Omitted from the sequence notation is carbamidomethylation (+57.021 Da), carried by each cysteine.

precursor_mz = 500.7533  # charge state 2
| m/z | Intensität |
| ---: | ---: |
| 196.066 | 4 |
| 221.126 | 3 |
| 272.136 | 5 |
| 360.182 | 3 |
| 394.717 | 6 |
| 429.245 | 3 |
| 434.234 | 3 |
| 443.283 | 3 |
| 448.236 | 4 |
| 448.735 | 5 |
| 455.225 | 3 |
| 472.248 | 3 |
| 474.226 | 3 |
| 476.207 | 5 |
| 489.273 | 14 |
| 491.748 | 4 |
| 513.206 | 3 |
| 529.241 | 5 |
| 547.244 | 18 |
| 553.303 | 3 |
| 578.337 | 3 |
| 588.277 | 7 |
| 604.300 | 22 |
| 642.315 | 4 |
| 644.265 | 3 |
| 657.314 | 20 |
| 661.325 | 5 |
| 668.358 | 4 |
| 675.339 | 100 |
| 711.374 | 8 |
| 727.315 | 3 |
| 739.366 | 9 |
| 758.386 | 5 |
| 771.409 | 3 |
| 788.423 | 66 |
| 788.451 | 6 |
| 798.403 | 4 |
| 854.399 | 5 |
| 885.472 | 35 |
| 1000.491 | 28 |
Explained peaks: int(DR) 272.136 | y7^2 394.717 | y8-H2O^2 434.234 | y4-NH3 472.248 | y4 489.273 | precursor-H2O^2 491.748 | int(PLADR) 553.303 | y5 604.300 | y6 675.339 | y7-NH3 771.409 | y7 788.423 | b8 854.399 | y8 885.472
First choice: DPLADRGEK, 0.99
Modified residues: none; Molecular formula: C41H69N13O16; Calculated mass: 999.4985 Da; Error: -6.5 ppm; Backbone bonds with an ion: 6 of 8; Protein match: Major vault protein (MVP, Q3SYU9); Residues: 432-440; Neutral mass: 999.492 Da; Termini: one end was not made by the enzyme; Residues whose order the peaks leave open: R6-E8

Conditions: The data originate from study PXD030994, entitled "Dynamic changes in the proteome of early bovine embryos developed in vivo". The sample is from Bos taurus. Conditions of this sample: strain: Holstein (donor dams); material: pooled embryos; setting: developed in vivo; time: 8-12 cell stage. Proteins were subjected to digestion with trypsin. These spectra were measured on timsTOF Pro.